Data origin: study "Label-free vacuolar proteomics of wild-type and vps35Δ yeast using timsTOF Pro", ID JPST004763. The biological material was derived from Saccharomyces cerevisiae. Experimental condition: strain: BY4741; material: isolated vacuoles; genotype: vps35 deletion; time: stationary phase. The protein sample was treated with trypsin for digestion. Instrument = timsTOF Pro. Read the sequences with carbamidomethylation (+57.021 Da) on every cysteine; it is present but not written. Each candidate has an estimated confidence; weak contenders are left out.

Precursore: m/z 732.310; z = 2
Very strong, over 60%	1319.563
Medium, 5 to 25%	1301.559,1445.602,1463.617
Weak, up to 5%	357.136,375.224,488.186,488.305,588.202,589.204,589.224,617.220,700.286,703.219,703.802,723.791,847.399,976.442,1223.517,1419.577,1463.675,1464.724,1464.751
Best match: GSPDMEDDELLDK
Posterior probability: 0.99
Modified residues: none; Theoretical neutral mass: 1462.6134 Da; Cleavages seen: 7 of 12; Protein: Vacuolar protein sorting-associated protein 16 (VPS16, Q03308); Location: 452-464; Observed mass: 1462.605 Da
Annotation: 1319.56: y11, 1463.62: precursor, 1301.56: y11-H2O, 976.44: y8, 703.80: y12++, 847.40: y7, 703.22: PDMEDD internal, 617.22: b6, 357.14: b4, 488.31: y4, 375.22: y3, 723.79: precursor-NH3++, 589.22: a6